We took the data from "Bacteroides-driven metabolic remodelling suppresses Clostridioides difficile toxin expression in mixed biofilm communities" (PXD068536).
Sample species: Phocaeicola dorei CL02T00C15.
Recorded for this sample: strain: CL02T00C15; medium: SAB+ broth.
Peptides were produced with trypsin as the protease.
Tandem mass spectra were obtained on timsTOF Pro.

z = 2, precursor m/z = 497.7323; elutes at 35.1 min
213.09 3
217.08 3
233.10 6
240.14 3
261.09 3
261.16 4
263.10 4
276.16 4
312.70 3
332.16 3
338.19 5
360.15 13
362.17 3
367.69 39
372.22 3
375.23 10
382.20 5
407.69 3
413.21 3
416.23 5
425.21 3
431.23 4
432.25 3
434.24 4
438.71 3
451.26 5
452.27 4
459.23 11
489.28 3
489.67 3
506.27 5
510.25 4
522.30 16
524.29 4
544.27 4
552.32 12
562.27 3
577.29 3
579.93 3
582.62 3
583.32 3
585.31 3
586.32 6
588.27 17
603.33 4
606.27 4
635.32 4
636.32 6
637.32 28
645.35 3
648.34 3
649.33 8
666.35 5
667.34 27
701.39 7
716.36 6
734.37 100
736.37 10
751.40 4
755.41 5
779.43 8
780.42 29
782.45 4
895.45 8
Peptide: EMPDFVEK (confident, 98%)
Modifications: none; Molecular formula: C44H67N9O15S; Calculated mass: 993.4477 Da; Cleavages seen: 5 of 7
Annotation: a2 = 233.10 | b2 = 261.09 | int(DF) = 263.10 | y2 = 276.16 | int(PDF) = 360.15 | int(DFV) = 362.17 | y6^2 = 367.69 | y3 = 375.23 | int(PDFV) = 459.23 | y4 = 522.30 | int(PDFVE) = 588.27 | y5 = 637.32 | y6-H2O = 716.36 | y6 = 734.37